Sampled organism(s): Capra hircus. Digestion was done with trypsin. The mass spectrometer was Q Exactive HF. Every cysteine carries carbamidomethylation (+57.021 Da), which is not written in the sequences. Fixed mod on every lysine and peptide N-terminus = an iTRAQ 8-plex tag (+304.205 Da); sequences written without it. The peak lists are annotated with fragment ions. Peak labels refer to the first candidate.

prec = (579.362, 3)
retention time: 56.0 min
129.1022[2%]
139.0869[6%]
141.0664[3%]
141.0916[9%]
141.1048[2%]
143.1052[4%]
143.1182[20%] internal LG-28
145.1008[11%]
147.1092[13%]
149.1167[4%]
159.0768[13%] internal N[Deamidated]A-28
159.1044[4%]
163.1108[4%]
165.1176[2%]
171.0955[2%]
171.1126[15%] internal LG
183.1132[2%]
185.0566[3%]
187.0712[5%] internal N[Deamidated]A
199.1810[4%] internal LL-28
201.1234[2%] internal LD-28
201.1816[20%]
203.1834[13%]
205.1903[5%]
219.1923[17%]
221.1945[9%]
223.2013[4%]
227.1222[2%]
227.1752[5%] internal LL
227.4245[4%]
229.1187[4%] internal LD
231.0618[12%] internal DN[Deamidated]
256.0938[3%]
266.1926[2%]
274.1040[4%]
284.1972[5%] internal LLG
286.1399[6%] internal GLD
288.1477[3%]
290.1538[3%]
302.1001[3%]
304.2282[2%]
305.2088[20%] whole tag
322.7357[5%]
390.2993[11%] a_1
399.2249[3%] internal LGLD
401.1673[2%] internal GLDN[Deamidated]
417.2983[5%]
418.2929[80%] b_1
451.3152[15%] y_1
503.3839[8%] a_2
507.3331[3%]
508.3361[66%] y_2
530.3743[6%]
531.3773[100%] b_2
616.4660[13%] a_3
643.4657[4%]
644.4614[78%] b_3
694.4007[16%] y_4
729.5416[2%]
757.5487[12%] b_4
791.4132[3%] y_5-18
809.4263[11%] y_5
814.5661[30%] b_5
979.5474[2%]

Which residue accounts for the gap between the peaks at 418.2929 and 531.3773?
Here the gap is 113.0844, a match for leucine or isoleucine (L/I) with its residue mass of 113.0841.

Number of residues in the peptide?
11 residues.

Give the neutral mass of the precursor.
1735.064 Da, from (m/z − 1.00728) × 3.

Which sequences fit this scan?
ILLLGLDN[Deamidated]AGK [98%]